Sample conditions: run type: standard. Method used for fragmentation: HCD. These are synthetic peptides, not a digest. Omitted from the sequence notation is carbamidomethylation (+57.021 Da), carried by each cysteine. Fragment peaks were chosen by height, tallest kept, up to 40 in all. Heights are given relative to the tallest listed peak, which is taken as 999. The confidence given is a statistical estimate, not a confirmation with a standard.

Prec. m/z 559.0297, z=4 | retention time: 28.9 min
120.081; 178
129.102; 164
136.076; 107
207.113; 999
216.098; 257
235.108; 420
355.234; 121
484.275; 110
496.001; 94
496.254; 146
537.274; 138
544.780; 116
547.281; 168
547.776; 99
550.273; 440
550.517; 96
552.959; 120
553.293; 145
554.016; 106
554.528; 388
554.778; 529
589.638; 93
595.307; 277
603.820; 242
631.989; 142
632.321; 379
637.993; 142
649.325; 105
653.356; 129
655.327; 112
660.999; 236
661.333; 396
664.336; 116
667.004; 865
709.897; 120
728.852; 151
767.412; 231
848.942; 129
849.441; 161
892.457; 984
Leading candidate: SFSQSYDLVIHQRTHTGEK
Chance of being right: 99%
Backbone bonds with an ion: 10 of 18
Precursor neutral mass: 2232.090 Da
Ion assignments:
* 120.081 = Imm-F
* 129.102 = y1-18
* 136.076 = Imm-Y
* 207.113 = a2
* 216.098 = SQ internal
* 235.108 = b2
* 537.274 = y18^4
* 547.281 = y9^2
* 554.528 = precursor-18^4
* 554.778 = precursor-17^4
* 595.307 = y15^3
* 603.820 = y10^2
* 637.993 = y16^3
* 653.356 = y11^2
* 667.004 = y17^3
* 709.897 = y12^2
* 767.412 = y13^2
* 848.942 = y14^2
* 849.441 = y14^2 isotope
* 892.457 = y15^2